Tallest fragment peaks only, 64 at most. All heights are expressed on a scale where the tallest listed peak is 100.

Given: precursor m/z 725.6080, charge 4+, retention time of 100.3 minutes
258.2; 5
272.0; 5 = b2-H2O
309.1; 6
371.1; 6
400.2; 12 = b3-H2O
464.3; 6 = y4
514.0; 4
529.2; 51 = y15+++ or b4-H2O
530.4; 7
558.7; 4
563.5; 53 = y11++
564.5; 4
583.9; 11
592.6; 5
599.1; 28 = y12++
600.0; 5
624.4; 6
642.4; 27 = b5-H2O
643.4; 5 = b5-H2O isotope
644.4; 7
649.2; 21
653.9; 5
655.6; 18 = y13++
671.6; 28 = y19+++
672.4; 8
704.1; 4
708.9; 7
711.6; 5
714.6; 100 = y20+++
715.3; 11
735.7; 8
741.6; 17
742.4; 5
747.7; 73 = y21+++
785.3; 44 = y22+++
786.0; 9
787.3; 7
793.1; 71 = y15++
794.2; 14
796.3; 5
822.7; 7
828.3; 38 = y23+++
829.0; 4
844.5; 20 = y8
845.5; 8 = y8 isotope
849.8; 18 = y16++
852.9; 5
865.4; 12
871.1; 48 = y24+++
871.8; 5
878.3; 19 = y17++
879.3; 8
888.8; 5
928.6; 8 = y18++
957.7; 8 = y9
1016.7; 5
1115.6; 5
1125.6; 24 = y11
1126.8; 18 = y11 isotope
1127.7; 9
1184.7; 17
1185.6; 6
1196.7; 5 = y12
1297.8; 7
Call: EC[+57.0215]QELVERTGIDC[+57.0215]LAPALGSVHGPYK
Assignment confidence: 0.99
Not ruled out: -
Modifications: carbamidomethylation on C2 and carbamidomethylation on C13; Calculated mass: 2898.4004 Da; Mass error: +0.9 ppm; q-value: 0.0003; Protein's organism: Bacillus subtilis; Residues the ladder does not order: E1-C2, D12-C13, P16-A17, G19-H22, G23-K26

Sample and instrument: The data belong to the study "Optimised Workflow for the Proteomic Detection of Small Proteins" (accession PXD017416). Material from Bacillus subtilis subsp. subtilis str. 168 was analysed. Sample conditions: strain: 168 trp+; material: cells; extract: Lys-C digest; method: LTQ Orbitrap Elite, CID. Ions fragmented via CID. Fragment m/z values are accurate only to about 0.5.